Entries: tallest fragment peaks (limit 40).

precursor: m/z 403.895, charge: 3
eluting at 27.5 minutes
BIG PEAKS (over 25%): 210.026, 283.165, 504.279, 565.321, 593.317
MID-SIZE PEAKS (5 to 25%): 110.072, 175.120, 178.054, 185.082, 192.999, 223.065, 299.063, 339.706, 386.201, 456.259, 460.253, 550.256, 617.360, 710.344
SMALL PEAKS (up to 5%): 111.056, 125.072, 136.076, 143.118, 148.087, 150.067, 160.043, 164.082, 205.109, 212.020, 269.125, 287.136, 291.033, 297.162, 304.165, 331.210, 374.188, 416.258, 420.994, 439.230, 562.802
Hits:
1. GLREHITVER (confidence 0.99)
Mods: none | Theoretical neutral mass: 1208.6626 Da | Cleavages seen: 5 of 9 | Residues whose order the peaks leave open: G1-E4, T7-V8
Interpreted peaks: {"110.072": "H immonium", "143.118": "a2", "175.120": "y1", "287.136": "y2-NH3", "297.162": "b5^2", "304.165": "y2", "386.201": "y3-NH3", "439.230": "b4-NH3", "456.259": "b4", "504.279": "y4", "565.321": "a5", "593.317": "b5", "617.360": "y5"}

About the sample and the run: Sample organism: Chlamydomonas reinhardtii. Recorded for this sample: material: isolated lipid droplets; treatment: nitrogen starvation; genotype: wild type. Cleaved with trypsin. These spectra were measured on Q Exactive HF.